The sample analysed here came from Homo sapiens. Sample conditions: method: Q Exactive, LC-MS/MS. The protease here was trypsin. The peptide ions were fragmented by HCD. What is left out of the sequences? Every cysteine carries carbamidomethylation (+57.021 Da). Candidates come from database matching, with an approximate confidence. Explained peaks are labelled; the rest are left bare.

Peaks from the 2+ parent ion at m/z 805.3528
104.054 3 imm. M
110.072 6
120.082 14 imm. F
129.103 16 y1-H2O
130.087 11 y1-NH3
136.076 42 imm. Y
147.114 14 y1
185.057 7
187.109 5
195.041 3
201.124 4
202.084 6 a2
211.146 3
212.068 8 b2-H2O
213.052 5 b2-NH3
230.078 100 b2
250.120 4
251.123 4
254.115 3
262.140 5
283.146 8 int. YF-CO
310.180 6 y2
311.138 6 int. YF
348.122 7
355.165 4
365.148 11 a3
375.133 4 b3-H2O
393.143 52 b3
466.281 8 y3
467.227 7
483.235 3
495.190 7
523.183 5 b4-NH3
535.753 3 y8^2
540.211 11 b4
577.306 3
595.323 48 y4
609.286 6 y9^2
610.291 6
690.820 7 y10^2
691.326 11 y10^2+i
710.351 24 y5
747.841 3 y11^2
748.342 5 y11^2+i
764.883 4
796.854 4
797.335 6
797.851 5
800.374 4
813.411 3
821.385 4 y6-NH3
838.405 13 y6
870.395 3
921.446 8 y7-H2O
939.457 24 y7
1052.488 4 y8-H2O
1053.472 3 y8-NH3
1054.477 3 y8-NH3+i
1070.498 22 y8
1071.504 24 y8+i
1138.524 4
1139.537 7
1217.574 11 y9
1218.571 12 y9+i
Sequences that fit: {"DNYFMTQN(deam)ERYK": "90%"}
Calculated monoisotopic mass: 1608.6879 Da; Matched intensity: 82%; Cleavages seen: 11 of 11; Source protein: Peroxisomal acyl-coenzyme A oxidase 2 (ACOX2, Q99424); Location: 67-78; Measured neutral mass: 1608.691 Da; Order not shown by the fragments: none